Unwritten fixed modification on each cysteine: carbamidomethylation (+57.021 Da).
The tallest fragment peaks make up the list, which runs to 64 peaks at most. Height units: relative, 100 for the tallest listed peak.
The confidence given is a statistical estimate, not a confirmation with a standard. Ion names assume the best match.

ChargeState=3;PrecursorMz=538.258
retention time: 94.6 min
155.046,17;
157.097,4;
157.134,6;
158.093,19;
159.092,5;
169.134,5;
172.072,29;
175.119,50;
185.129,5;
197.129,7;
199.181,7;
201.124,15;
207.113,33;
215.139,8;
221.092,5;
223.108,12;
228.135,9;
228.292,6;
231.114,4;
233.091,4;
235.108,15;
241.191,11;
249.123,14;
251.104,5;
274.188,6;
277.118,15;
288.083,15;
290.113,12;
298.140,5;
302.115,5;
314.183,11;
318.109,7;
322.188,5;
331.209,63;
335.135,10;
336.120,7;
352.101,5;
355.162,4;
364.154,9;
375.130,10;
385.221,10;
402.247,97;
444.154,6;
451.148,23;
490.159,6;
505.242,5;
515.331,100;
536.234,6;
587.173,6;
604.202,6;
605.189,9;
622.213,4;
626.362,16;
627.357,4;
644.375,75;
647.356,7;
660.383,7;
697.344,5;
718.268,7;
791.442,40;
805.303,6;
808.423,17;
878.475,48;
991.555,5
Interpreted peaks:
  175.119 y1
  274.188 y2
  331.209 y3
  402.247 y4
  515.331 y5
  644.375 y6
  791.442 y7
  878.475 y8
  991.555 y9
  172.072 b2
  335.135 b3
  622.213 b6
  158.093 y1-NH3
  314.183 y3-NH3
  385.221 y4-NH3
  626.362 y6-H2O
  155.046 b2-NH3
  318.109 b3-NH3
  375.130 b4-NH3
  490.159 b5-NH3
  604.202 b6-H2O
  605.189 b6-NH3
  718.268 b7-NH3
  805.303 b8-NH3
  157.097 int. GV
  157.134 int. LA-CO
  185.129 int. LA
  201.124 int. IS
  207.113 int. SF-CO
  221.092 int. YG
  228.135 int. AGV
  235.108 int. SF
  249.123 int. FE-CO
  277.118 int. FE
  288.083 int. GDD
  336.120 int. YGD
  451.148 int. YGDD
First choice: GNYGDDISFELAGVR, 0.99
Modified residues: none; Intensity explained: 82%; Stretches of unproven order: G1-N2, G4-D6

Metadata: The sample under study is from Bombyx mori. Experimental condition: material: whole animal; time: egg, freshly laid (white); stage: egg. Proteins were proteolysed with trypsin. Instrument and fragmentation method: Orbitrap Exploris 480, HCD.